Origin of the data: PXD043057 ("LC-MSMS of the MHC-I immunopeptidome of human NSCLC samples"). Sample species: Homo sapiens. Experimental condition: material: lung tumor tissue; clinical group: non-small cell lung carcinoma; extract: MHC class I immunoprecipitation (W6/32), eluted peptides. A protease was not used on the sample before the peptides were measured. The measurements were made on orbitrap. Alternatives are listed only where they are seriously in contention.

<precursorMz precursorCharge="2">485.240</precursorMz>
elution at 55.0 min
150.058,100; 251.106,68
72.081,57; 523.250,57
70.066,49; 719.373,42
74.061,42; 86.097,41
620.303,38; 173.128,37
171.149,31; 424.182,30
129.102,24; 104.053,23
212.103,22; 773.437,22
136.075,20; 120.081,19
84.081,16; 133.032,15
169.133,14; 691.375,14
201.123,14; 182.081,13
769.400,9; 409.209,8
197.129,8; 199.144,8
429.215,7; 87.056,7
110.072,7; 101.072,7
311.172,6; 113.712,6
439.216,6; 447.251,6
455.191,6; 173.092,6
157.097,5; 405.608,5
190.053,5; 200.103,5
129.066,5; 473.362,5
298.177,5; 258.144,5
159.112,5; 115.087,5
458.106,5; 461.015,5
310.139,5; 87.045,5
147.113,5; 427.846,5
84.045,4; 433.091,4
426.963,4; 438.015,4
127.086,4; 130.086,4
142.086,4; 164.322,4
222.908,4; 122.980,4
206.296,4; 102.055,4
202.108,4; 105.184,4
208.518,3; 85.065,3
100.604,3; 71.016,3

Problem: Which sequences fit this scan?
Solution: {"VPNPDPVTM": "secure, 99%"}

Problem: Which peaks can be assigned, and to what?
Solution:
mz,ion
70.066,Imm-P
72.081,Imm-V
74.061,Imm-T
87.056,Imm-N
104.053,Imm-M
150.058,y1
169.133,a2
173.128,internal VT-CO
197.129,b2
201.123,internal VT
212.103,internal PN
251.106,y2
298.177,internal PVT
310.139,internal PDP
311.172,b3
409.209,internal PDPV
424.182,internal PNPD
429.215,y4-H2O
523.250,b5
620.303,b6
691.375,a7
719.373,b7

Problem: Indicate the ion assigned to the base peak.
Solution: m/z 150.058 = y1; the last residue (M), charge 1+.

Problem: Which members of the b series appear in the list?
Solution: b2, b3, b5, b6 and b7.